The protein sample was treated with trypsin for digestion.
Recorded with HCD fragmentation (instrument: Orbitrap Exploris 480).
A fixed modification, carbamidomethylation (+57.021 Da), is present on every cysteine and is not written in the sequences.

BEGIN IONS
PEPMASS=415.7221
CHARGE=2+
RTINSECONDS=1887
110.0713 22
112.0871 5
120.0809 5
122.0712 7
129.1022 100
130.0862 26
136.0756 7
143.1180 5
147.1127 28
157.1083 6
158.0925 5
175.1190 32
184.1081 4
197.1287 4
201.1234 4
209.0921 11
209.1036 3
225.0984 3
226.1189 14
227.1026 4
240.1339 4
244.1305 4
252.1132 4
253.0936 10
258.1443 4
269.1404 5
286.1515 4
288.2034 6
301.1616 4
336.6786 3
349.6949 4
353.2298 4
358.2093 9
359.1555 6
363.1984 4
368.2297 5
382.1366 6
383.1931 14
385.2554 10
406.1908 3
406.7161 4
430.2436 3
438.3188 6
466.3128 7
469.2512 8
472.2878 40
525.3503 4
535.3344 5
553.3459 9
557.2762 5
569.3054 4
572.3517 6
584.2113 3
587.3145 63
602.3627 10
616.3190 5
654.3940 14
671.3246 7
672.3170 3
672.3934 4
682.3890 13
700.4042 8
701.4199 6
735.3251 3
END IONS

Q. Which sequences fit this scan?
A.
  DKDSPLR (99%)

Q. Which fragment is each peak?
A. 112.0871 is Imm-R-NH3, 157.1083 is y1-H2O, 158.0925 is y1-NH3, 175.1190 is y1, 226.1189 is b2-H2O, 227.1026 is b2-NH3, 244.1305 is b2, 288.2034 is y2, 349.6949 is y6-NH3^2, 358.2093 is y6^2, 359.1555 is b3, 368.2297 is y3-NH3, 385.2554 is y3, 406.7161 is precursor-H2O^2, 472.2878 is y4, 569.3054 is y5-H2O, 587.3145 is y5
Probably co-isolated: RPVISEK (2+, m/z 414.75): 147.1127 is y1, 353.2298 is b3, 466.3128 is b4, 553.3459 is b5, 672.3934 is y6, 682.3890 is b6